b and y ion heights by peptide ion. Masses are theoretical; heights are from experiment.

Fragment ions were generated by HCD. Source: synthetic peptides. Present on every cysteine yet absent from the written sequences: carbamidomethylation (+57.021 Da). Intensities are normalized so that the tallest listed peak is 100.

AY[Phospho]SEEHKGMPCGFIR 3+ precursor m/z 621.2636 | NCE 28
175.119,12% [y1]
315.074,39% [b2]
375.192,62% [y6++]
402.106,5% [b3]
440.712,5% [y7++]
463.176,10% [b7++]
491.687,20% [b8++]
492.293,17% [y4]
533.270,16% [y9++]
557.207,28% [b9++]
601.800,17% [y10++]
652.324,17% [y5]
666.321,6% [y11++]
749.376,100% [y6]
774.358,67% [y13++]
797.250,4% [b6]
880.417,10% [y7]
895.873,18% [y14++]
937.438,42% [y8]
1065.533,6% [y9]
1113.407,14% [b9]

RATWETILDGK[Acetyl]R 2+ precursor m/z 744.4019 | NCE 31
175.119,23% [y1]
402.246,100% [y3]
517.273,2% [y4]
630.357,2% [y5]
644.315,9% [b5]
844.489,12% [y7]
858.447,6% [b7]
971.531,11% [b8]
973.531,2% [y8]
1086.558,86% [b9]
1143.579,6% [b10]
1159.611,2% [y9]
1260.658,3% [y10]
1313.685,8% [b11]
1331.695,12% [y11]

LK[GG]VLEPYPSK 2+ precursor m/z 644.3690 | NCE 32
147.113,17% [y1]
234.145,11% [y2]
331.198,100% [y3]
356.229,19% [b2]
455.298,21% [b3]
494.261,7% [y4]
568.382,5% [b4]
587.827,18% [y9++]
591.314,61% [y5]
697.424,12% [b5]
720.356,16% [y6]
833.440,42% [y7]
932.509,84% [y8]
957.540,12% [b7]

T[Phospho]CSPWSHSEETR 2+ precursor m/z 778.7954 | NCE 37
175.119,17% [y1]
276.167,57% [y2]
342.052,4% [b2]
379.675,8% [y6++]
405.209,12% [y3]
423.191,8% [y7++]
516.231,12% [y8++]
534.252,12% [y4]
564.757,58% [y9++]
608.273,10% [y10++]
621.284,52% [y5]
688.288,5% [y11++]
758.343,50% [y6]
845.375,100% [y7]
1031.454,37% [y8]
1128.507,98% [y9]
1215.539,18% [y10]

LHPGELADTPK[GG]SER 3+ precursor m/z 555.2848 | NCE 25
251.150,52% [b2]
359.698,4% [b7++]
365.696,27% [y5++]
391.194,5% [y3]
416.220,12% [y6++]
417.211,4% [b8++]
467.735,6% [b9++]
534.267,7% [b5]
633.331,5% [y4]
647.351,5% [b6]
707.352,100% [y12++]
718.388,3% [b7]
730.384,31% [y5]
775.882,3% [y13++]
831.432,4% [y6]
833.415,14% [b8]
934.463,6% [b9]
946.459,7% [y7]
1017.496,5% [y8]
1130.580,4% [y9]

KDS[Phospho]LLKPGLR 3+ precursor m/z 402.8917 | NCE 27
175.119,7% [y1]
221.642,44% [y4++]
244.129,7% [b2]
285.690,5% [y5++]
288.203,3% [y2]
345.224,13% [y3]
442.277,100% [y4]
539.786,2% [y9++]
570.372,6% [y5]
637.296,3% [b5]
683.456,2% [y6]
765.391,1% [b6]

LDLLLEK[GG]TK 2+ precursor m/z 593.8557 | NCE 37
147.113,4% [y1]
229.118,58% [b2]
248.160,10% [y2]
342.202,57% [b3]
366.716,2% [y5++]
455.286,8% [b4]
490.298,44% [y3]
619.341,51% [y4]
697.413,2% [b6]
732.425,100% [y5]
845.509,46% [y6]
958.593,18% [y7]
1073.620,14% [y8]

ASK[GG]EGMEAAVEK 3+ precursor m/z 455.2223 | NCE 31
147.113,36% [y1]
159.076,20% [b2]
223.634,5% [y4++]
259.153,8% [y5++]
265.632,2% [b4++]
276.155,58% [y2]
294.143,2% [b5++]
375.224,46% [y3]
389.194,4% [y7++]
401.214,5% [b3]
424.184,4% [b7++]
446.261,68% [y4]
517.298,100% [y5]
530.257,7% [b4]
587.278,16% [b5]
603.295,10% [y10++]
646.341,85% [y6]
646.811,7% [y11++]
718.319,19% [b6]
777.381,12% [y7]
834.403,23% [y8]
847.361,8% [b7]
918.399,3% [b8]
963.445,17% [y9]

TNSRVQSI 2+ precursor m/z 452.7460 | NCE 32
132.102,52% [y1]
216.098,6% [b2]
219.134,67% [y2]
230.119,3% [b4++]
279.653,4% [b5++]
347.193,3% [y3]
387.199,3% [b7++]
459.231,76% [b4]
558.299,100% [b5]
686.358,89% [b6]
773.390,21% [b7]

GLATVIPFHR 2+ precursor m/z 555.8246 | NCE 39
171.113,26% [b2]
175.119,47% [y1]
242.150,12% [b3]
312.178,4% [y2]
335.195,2% [y5++]
343.198,7% [b4]
442.266,3% [b5]
556.299,100% [y4]
669.383,33% [y5]
768.452,19% [y6]
869.499,16% [y7]
940.536,11% [y8]

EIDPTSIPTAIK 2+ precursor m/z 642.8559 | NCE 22
147.113,8% [y1]
243.134,22% [b2]
260.197,4% [y2]
331.234,2% [y3]
358.161,16% [b3]
415.753,1% [y8++]
432.282,1% [y4]
464.279,100% [y9++]
521.793,49% [y10++]
529.334,65% [y5]
556.261,1% [b5]
729.451,17% [y7]
756.377,4% [b7]
830.498,6% [y8]
927.551,40% [y9]
1042.578,29% [y10]

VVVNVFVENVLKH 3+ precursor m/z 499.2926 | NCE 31
156.077,100% [y1]
199.144,98% [b2]
284.172,19% [y2]
298.213,7% [b3]
305.687,4% [y5++]
370.208,5% [y6++]
397.256,19% [y3]
412.255,18% [b4]
419.743,8% [y7++]
493.277,40% [y8++]
496.324,5% [y4]
511.324,7% [b5]
542.811,37% [y9++]
599.833,45% [y10++]
610.367,17% [y5]
649.367,90% [y11++]
658.392,6% [b6]
698.901,27% [y12++]
739.410,46% [y6]
838.478,54% [y7]
985.547,69% [y8]
1084.615,17% [y9]
1198.658,6% [y10]

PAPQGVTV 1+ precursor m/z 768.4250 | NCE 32
169.097,8% [b2]
219.134,5% [y2]
266.150,2% [b3]
394.208,11% [b4]
451.230,15% [b5]
503.282,3% [y5]
550.298,24% [b6]
600.335,100% [y6]
651.346,7% [b7]
671.372,8% [y7]